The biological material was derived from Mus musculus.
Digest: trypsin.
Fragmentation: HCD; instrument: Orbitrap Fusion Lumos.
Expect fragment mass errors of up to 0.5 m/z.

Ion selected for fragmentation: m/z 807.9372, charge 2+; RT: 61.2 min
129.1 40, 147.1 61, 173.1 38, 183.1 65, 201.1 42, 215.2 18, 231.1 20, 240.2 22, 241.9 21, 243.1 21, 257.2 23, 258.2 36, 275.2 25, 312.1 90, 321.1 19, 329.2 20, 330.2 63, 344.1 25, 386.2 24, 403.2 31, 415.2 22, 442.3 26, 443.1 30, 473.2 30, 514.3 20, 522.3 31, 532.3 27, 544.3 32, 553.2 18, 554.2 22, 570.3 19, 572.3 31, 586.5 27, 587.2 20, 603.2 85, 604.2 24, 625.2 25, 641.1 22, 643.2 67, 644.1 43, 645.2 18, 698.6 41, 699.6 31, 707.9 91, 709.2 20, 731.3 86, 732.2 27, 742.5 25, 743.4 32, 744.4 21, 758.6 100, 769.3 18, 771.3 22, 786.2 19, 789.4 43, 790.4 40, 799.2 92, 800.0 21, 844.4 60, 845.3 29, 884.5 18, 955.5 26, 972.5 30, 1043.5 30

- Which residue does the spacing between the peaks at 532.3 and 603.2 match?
  Measured gap 70.9 versus residue mass 71.0: a match to alanine (A).

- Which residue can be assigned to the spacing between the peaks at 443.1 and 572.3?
  It works out to 129.2, which fits glutamate (E) (residue mass 129.0).

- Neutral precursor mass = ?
  1613.860 Da, where the mass equals 2 times (m/z − 1.00728).

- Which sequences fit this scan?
  VTELEAQLKAEQQK (99%)

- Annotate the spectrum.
  y13++: 758.6
parent-H2O++: 799.2
y12++: 707.9
b3-H2O+: 312.1
y6+: 731.3
y5+: 603.2
b6+: 643.2
b2-H2O+: 183.1
b3+: 330.2
y1+: 147.1
y7+: 844.4
b2+: 201.1
y1-H2O+: 129.1
a2+: 173.1
a5+: 544.3
b5+: 572.3
y9++: 522.3
y3+: 403.2
y8+: 972.5
b4+: 443.1
y9+: 1043.5
y7+ isotope: 845.3
y6+ isotope: 732.2
y4+: 532.3
y8-NH3+: 955.5
b6-H2O+: 625.2
y2+: 275.2
y5+ isotope: 604.2
y3-NH3+: 386.2
y2-H2O+: 257.2
b5-H2O+: 554.2
b7+: 771.3
a4+: 415.2
b8+: 884.5

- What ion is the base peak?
  It is y13++ at m/z 758.6: the last 13 residues (TELEAQLKAEQQK), charge 2+.

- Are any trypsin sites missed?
  1, located after K9.

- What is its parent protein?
  Nuclear mitotic apparatus protein 1 (Numa1, E9Q7G0), residues 667 to 680.